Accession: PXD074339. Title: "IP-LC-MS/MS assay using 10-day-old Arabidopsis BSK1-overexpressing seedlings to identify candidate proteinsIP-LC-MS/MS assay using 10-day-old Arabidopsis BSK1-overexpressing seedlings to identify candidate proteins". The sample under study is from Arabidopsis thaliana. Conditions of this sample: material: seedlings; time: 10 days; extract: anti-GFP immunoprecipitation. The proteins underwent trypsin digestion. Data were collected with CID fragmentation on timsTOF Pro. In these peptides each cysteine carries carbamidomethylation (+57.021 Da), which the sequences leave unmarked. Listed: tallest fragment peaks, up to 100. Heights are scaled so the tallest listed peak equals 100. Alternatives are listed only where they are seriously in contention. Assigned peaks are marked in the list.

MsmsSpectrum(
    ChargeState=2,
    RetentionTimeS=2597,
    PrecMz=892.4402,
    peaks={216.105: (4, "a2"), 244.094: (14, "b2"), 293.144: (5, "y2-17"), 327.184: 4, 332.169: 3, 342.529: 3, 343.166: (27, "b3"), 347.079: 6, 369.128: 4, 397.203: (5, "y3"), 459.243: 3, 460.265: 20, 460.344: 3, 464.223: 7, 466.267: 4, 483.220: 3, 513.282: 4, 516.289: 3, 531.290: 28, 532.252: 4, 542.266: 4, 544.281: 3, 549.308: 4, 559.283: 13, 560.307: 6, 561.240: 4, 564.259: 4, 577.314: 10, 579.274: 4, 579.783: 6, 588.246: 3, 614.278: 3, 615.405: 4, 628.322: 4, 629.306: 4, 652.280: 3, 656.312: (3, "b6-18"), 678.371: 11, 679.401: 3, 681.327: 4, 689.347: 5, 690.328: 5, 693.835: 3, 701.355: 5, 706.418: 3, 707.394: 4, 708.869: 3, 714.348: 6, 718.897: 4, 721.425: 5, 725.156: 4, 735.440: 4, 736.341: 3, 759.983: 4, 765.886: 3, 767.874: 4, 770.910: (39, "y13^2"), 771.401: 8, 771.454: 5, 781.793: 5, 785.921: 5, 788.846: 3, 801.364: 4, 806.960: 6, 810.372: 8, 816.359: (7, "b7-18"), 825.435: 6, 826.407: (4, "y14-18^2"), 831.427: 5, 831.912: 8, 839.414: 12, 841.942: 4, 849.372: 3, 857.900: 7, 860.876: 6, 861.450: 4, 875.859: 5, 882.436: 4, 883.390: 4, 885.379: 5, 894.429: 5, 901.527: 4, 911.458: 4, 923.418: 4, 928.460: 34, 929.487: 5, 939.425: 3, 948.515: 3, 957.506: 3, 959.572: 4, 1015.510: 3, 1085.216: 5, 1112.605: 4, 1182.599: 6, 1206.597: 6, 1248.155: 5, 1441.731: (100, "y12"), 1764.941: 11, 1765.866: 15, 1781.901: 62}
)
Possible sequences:
1) NEVPYACQVNVLSYK, probability 0.60
Neutral mass: 1782.866 Da